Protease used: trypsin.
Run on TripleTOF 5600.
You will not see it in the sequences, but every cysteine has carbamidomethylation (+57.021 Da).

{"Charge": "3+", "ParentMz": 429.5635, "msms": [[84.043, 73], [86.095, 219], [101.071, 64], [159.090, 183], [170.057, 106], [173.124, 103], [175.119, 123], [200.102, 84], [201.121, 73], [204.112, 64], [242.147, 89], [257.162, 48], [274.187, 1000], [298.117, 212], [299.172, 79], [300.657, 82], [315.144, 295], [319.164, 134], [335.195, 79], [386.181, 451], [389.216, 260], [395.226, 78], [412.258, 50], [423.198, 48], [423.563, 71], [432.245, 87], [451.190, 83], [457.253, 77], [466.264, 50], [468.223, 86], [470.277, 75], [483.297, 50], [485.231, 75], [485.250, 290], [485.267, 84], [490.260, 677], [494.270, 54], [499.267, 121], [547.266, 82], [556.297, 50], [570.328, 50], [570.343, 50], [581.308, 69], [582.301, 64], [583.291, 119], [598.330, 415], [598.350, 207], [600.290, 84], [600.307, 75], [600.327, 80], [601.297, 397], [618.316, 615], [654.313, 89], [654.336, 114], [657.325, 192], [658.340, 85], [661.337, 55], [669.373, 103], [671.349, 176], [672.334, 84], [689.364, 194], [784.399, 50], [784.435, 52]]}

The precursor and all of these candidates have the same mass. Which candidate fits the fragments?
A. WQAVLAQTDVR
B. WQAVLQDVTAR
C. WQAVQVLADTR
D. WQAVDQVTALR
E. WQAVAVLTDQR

Selected: A, WQAVLAQTDVR.

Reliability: confident, 99%
Fragment annotation: immonium Q-NH3 (84.043); immonium L/I (86.095); immonium Q (101.071); immonium W (159.090); y1 (175.119); int. QA (200.102); y2-NH3 (257.162); y2 (274.187); b2-NH3 (298.117); int. QAV (299.172); y5-H2O²⁺ (300.657); b2 (315.144); b3 (386.181); y3 (389.216); int. QAVL (412.258); parent-H2O³⁺ (423.563); a4 (457.253); b4-NH3 (468.223); b4 (485.250); y4 (490.260); a5 (570.343); b5-NH3 (581.308); b5 (598.330); y5-H2O (600.307); y5-NH3 (601.297); y5 (618.316); b6 (669.373); y6-H2O (671.349); y6-NH3 (672.334); y6 (689.364); y7-H2O (784.435)